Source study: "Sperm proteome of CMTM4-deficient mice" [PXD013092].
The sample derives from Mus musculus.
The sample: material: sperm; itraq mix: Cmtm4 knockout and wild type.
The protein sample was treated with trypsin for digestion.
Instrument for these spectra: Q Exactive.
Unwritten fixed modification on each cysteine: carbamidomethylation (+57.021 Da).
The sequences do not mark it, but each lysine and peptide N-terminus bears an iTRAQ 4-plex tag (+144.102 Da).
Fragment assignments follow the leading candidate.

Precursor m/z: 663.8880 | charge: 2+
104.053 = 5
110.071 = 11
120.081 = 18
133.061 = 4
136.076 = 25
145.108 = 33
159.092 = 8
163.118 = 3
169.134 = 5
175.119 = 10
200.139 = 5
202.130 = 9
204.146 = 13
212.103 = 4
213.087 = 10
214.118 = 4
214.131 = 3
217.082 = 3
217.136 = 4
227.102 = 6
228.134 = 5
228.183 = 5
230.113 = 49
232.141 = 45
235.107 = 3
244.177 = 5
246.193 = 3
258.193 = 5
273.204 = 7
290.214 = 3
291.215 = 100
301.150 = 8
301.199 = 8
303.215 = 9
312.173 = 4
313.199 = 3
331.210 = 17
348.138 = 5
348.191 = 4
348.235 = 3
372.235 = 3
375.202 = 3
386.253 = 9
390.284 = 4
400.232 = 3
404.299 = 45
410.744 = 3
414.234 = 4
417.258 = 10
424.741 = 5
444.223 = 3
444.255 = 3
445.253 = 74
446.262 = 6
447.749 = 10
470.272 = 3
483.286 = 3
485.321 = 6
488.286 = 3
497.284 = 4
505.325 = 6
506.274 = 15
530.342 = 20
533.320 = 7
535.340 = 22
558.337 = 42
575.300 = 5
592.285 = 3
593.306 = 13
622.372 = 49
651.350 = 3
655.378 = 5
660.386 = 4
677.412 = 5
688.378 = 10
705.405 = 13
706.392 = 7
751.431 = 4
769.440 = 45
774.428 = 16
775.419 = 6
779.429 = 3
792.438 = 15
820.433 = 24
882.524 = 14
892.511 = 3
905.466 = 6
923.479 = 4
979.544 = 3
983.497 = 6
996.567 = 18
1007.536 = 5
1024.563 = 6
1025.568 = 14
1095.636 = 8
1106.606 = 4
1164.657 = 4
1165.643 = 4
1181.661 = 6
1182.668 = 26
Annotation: 291.215: y1 +K, 404.299: y2 +I, 535.340: y3 +M, 622.372: y4 +S, 769.440: y5 +F, 882.524: y6 +L, 996.567: y7 +N, 1095.636: y8 +V, 232.141: b1 +S, 331.210: b2 +V, 445.253: b3 +N, 558.337: b4 +L, 705.405: b5 +F, 792.438: b6 +S, 923.479: b7 +M, 273.204: y1-H2O, 751.431: y5-H2O, 979.544: y7-NH3, 313.199: b2-H2O, 688.378: b5-NH3, 774.428: b6-H2O, 905.466: b7-H2O, 204.146: a1, 303.215: a2, 417.258: a3, 530.342: a4, 677.412: a5, 655.378: precursor-NH3++, 200.139: int. NL-CO, 214.118: int. VN, 228.134: int. NL, 235.107: int. FS, 348.191: int. LFS, 375.202: int. NLF, 104.053: imm. M, 120.081: imm. F, 145.108: cleaved tag
Peptide candidates:
#1 SVNLFSMIK, very strong
PTMs: only the fixed ones
Formula: C55[13C]6H103N13[15N]2O15S
Monoisotopic mass: 1325.7621 Da
Precursor mass error: -0.5 ppm
Matched intensity: 61%
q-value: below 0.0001
Order not shown by the fragments: none